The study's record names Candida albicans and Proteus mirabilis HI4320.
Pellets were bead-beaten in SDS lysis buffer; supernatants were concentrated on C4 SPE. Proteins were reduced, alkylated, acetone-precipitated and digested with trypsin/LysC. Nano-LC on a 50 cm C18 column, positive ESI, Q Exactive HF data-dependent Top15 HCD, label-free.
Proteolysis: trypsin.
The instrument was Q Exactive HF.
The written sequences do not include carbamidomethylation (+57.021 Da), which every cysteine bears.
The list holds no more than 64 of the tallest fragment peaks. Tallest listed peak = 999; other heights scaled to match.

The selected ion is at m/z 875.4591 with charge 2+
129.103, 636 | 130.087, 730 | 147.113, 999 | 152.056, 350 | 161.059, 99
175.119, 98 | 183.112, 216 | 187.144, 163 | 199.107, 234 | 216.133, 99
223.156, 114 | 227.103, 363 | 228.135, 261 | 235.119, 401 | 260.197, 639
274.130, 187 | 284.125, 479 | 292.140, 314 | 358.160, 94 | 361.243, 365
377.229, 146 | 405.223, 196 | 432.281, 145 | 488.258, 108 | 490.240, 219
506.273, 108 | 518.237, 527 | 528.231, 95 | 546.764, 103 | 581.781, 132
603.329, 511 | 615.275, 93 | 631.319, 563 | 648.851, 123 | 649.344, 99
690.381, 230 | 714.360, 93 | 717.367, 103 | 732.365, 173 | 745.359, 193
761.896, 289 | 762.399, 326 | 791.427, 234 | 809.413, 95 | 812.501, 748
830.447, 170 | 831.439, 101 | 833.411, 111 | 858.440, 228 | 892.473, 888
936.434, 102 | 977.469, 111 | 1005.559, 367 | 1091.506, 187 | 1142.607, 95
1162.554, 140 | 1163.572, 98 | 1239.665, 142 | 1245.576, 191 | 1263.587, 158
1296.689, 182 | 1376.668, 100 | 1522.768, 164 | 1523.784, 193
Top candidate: GAVPEGPHITTSGNATIK
Conf.: 99%
Elemental formula: C75H124N22O26
Matched intensity: 60%
Bonds covered: 12 of 17
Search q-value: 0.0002
Source protein: Exported protein (PMI2036, B4F0Q4)
Protein positions: 23-40
Cleavage: one end was not made by the enzyme
Order not shown by the fragments: G1-V3, P4-E5, S12-N14
Explained peaks:
y1-H2O	129.103
y1-NH3	130.087
y1	147.113
b3	228.135
y2	260.197
internal PEG	284.125
internal GPH	292.140
y3	361.243
internal GPHI	405.223
y4	432.281
internal PEGPH	518.237
internal PEGPHI	631.319
y13++	648.851
y7	690.381
a8	717.367
b8	745.359
y15++	761.896
y15++ iso1	762.399
y8	791.427
a9	830.447
b9	858.440
y9	892.473
y10	1005.559
y11	1142.607
y12	1239.665
y13	1296.689
y15	1522.768
y15 iso1	1523.784